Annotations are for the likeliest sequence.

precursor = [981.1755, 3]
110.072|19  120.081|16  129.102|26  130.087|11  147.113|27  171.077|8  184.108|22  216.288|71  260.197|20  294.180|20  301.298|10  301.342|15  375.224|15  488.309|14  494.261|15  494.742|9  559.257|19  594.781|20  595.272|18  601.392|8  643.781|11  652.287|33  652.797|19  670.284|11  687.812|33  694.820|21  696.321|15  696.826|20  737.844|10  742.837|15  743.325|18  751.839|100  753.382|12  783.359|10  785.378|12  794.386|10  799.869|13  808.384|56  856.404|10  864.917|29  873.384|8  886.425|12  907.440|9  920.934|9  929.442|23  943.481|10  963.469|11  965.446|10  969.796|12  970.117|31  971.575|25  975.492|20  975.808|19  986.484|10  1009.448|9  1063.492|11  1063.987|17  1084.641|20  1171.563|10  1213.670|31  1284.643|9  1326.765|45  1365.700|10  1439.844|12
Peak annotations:
751.84,b15(2+)
808.38,b16(2+)
1326.77,y11
652.29,b13(2+)
687.81,b14(2+)
1213.67,y10
864.92,b17(2+)
147.11,y1
129.10,y1-H2O
929.44,b18(2+)
184.11,a2
1084.64,y9
260.20,y2
594.78,b12(2+)
975.49,precursor-NH3(3+)
110.07,imm. H
559.26,b11(2+)
743.33,b15-NH3(2+)
375.22,y3
742.84,b15-H2O(2+)
488.31,y4
799.87,b16-NH3(2+)
1439.84,y12
130.09,y1-NH3
643.78,b13-NH3(2+)
1365.70,y25(2+)
794.39,b8
856.40,b17-NH3(2+)
494.74,b10(2+)
920.93,b18-NH3(2+)
601.39,y5
Best candidate: NPPSARNGGHEADAQILELNQQLLDLK, probability 0.99
Mass error: -0.2 ppm; Share of listed intensity explained: 58%; Bond coverage: 16 of 26; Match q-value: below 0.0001; Protein's organism: Mus musculus; Observed mass: 2940.505 Da; Residues whose order the peaks leave open: N1-P2, P3-G8, G9-H10, L19-Q22

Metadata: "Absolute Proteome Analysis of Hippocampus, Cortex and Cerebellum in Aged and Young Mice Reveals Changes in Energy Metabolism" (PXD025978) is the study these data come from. Sample organism: Mus musculus. The sample: strain: C57BL/10J; extract: SDS lysate, MED FASP LysC and trypsin digest. The peptides result from digestion with trypsin. Instrument: Q Exactive HF, HCD.